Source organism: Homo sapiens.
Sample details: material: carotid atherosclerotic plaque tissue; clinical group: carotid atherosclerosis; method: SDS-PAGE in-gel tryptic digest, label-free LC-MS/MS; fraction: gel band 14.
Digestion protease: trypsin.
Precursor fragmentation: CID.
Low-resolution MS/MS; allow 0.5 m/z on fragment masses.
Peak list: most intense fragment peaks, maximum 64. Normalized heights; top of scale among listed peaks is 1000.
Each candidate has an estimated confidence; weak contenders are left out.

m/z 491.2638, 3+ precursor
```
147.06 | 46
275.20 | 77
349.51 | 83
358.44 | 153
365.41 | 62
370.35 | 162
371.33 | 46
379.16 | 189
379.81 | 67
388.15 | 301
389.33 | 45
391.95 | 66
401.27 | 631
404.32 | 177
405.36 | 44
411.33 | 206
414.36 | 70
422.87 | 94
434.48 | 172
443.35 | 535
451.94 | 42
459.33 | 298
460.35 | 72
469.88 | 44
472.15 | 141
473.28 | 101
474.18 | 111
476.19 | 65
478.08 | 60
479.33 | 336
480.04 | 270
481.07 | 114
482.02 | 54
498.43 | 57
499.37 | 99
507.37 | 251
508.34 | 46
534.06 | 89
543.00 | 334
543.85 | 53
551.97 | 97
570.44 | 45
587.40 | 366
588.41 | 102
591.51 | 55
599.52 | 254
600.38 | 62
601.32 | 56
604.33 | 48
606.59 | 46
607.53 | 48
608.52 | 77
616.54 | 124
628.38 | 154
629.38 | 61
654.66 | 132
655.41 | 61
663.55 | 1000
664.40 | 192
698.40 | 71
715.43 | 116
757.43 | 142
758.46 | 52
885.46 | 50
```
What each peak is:
  147.06 y1+
  379.81 y6++
  388.15 y3+
  389.33 y3+ 13C
  479.33 y8++
  499.37 y4-NH3+
  543.00 b9++
  663.55 b11++
Top hit: EEQKAQEIQQLK
Certainty: 90%
PTMs: none
Elemental formula: C62H106N18O23
Calculated monoisotopic mass: 1470.7678 Da
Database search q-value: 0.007
Protein match: Isoform 3 of Neuronal acetylcholine receptor subunit alpha-3 (CHRNA3, P32297-3)
Position in protein: 463-474
Measured neutral mass: 1470.770 Da